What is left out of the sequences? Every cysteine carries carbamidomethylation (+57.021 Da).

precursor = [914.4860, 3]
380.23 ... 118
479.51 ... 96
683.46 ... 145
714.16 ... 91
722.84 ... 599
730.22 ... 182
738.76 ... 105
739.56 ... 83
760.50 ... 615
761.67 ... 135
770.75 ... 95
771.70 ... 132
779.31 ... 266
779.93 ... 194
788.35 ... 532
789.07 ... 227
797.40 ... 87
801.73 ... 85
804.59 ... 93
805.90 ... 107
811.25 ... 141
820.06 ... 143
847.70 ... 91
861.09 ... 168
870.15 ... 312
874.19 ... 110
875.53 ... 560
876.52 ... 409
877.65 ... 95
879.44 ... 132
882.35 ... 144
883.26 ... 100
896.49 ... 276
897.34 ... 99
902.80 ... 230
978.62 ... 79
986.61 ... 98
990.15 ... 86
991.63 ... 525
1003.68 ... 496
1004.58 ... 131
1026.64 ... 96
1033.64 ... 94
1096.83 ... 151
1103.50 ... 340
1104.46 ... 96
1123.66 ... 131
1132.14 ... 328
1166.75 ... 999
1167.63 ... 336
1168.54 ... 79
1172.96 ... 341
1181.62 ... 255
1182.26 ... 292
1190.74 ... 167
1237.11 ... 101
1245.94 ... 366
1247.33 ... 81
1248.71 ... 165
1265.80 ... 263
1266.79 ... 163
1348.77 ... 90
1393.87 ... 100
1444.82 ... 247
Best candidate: AEVK(+8.01)NPTQNISGTQVYQDPAIVQPK(+8.01)
Posterior probability: 99%
Runners-up: none in contention
Modifications: a heavy SILAC label on K4 and a heavy SILAC label on K25
Chemical formula: C107[13C]12H193N29[15N]4O40
Monoisotopic mass: 2740.4367 Da
Mass error: -0.2 ppm
Bond coverage: 12 of 24
Measured neutral mass: 2740.436 Da
Assignments: 380.23 -> y3 | 479.51 -> y4 | 760.50 -> y7 | 761.67 -> y7 iso1 | 788.35 -> b15++ | 820.06 -> y15++ | 861.09 -> b16-H2O++ | 870.15 -> b16++ | 875.53 -> y8 | 986.61 -> y9-NH3 | 991.63 -> b18++ | 1003.68 -> y9 | 1004.58 -> y9 iso1 | 1096.83 -> y20++ | 1103.50 -> b10 | 1104.46 -> b10 iso1 | 1132.14 -> b21++ | 1166.75 -> y10 | 1167.63 -> y10 iso1 | 1181.62 -> b22++ | 1190.74 -> b11 | 1245.94 -> b23++ | 1248.71 -> y11-NH3 | 1265.80 -> y11 | 1266.79 -> y11 iso1 | 1348.77 -> b13 | 1393.87 -> y12

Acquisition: Sample species: Staphylococcus aureus subsp. aureus str. Newman. Digestion: trypsin. Acquired with CID fragmentation. Fragment tolerance: 0.5 m/z.